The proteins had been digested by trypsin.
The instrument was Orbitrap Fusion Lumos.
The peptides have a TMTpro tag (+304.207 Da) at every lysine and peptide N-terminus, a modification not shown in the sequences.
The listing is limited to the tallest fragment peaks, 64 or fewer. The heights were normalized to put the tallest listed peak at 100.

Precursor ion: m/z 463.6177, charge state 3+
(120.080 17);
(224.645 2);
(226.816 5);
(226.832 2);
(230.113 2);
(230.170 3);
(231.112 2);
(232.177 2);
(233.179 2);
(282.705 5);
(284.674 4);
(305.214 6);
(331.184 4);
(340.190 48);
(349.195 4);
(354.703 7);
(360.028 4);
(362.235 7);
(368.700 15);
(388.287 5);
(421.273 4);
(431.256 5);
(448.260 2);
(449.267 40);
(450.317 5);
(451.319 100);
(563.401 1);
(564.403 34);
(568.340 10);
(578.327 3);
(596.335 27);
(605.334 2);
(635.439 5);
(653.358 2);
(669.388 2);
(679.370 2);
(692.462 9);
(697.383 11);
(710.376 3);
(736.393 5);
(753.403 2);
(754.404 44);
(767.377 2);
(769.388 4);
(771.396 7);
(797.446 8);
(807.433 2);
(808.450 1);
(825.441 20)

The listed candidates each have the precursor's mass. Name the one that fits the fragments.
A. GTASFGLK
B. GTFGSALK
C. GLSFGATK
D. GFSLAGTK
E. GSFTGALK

Best fit: E
Matched b and y ions per candidate: 5 for A, 7 for B, 2 for C, 3 for D and 11 for E.

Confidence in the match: very strong
Fragment ions: 451.319 = y1; 564.403 = y2; 282.705 = y2²⁺; 635.439 = y3; 692.462 = y4; 362.235 = b1; 449.267 = b2; 596.335 = b3; 697.383 = b4; 754.404 = b5; 825.441 = b6; 431.256 = b2-H2O; 578.327 = b3-H2O; 679.370 = b4-H2O; 736.393 = b5-H2O; 807.433 = b6-H2O; 421.273 = a2; 568.340 = a3; 669.388 = a4; 797.446 = a6; 230.113 = internal TGA; 120.080 = immonium F; 305.214 = intact tag